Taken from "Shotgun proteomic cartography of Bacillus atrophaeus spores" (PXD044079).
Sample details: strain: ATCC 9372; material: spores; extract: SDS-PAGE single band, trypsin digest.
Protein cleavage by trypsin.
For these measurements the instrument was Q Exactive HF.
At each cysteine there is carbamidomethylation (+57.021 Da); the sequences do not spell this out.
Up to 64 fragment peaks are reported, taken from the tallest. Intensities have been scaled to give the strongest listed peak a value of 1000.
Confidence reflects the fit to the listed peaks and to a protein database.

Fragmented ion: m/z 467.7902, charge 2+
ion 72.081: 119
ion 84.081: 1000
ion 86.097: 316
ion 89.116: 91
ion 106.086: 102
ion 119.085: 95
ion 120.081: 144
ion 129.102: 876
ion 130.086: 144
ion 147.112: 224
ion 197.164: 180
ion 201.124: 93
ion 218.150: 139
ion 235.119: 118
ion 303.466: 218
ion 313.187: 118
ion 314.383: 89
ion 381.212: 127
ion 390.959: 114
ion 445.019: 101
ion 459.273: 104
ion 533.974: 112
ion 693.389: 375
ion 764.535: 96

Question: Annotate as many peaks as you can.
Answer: y1 +K at 147.11 | y2 +A at 218.15 | y3 +Y at 381.21 | y6 +AIQ at 693.39 | y1-H2O at 129.10 | y1-NH3 at 130.09 | y2-NH3 at 201.12 | prec-NH3++ at 459.27 | internal-AIQ at 313.19 | Imm-K-NH3 at 84.08 | Imm-L/I at 86.10

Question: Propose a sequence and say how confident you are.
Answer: KIAIQYAK (99%)

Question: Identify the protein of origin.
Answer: Protein translocase subunit SecY (secY, A0ABM5M3P1), residues 240 to 247.

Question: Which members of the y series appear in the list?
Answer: y1, y2, y3 and y6.

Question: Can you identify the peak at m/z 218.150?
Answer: That's y2 at m/z 218.150, in other words the last 2 residues (AK), charge 1+.